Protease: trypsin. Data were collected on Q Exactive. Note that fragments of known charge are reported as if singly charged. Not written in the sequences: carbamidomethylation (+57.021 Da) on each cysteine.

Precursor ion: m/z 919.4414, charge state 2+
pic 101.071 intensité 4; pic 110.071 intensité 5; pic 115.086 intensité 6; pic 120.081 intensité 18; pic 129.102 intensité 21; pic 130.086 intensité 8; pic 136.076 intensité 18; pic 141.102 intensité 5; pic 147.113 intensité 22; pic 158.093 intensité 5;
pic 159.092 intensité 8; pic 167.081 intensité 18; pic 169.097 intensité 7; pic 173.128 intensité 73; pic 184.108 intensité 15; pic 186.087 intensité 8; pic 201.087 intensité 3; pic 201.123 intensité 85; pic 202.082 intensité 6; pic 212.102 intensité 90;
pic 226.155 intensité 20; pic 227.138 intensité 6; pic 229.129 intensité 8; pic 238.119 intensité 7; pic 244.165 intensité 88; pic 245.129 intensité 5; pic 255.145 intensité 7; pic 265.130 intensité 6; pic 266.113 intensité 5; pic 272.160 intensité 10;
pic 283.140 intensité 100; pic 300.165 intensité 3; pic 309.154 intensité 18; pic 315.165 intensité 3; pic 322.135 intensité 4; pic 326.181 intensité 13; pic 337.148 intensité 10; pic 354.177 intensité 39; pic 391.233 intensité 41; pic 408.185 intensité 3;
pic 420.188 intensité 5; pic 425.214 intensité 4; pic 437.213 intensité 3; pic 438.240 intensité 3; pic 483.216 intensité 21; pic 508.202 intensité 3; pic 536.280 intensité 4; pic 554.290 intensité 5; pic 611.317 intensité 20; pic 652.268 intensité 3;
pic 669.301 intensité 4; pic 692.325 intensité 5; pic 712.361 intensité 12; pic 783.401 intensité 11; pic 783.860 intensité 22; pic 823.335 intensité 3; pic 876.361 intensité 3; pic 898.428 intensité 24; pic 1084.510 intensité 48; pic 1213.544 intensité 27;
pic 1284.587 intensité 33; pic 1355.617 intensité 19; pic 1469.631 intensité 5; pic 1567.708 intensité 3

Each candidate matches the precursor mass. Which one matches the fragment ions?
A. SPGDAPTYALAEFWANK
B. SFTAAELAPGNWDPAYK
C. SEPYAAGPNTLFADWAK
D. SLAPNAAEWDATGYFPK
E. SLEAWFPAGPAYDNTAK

D = SLAPNAAEWDATGYFPK. A count of matched b and y ions gives 1 for A, 1 for B, 1 for C, 15 for D and 2 for E.

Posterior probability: 0.99
Marked peaks: 120.081: imm F, 129.102: y1-H2O, 130.086: y1-NH3, 136.076: imm Y, 141.102: internal AP-CO, 147.113: y1, 158.093: internal NA-CO, 159.092: imm W, 169.097: internal AP, 173.128: a2, 184.108: internal PN-CO, 186.087: internal NA, 201.087: internal AE, 201.123: b2, 212.102: internal PN, 226.155: y2-H2O, 227.138: y2-NH3, 244.165: y2, 245.129: internal FP, 272.160: b3, 283.140: internal APN, 354.177: internal APNA, 391.233: y3, 483.216: internal PNAAE, 536.280: b6-H2O, 554.290: b6, 611.317: y5, 669.301: internal PNAAEW, 712.361: y6, 783.401: y7, 783.860: y14++, 898.428: y8, 1084.510: y9, 1213.544: y10, 1284.587: b13, 1355.617: y12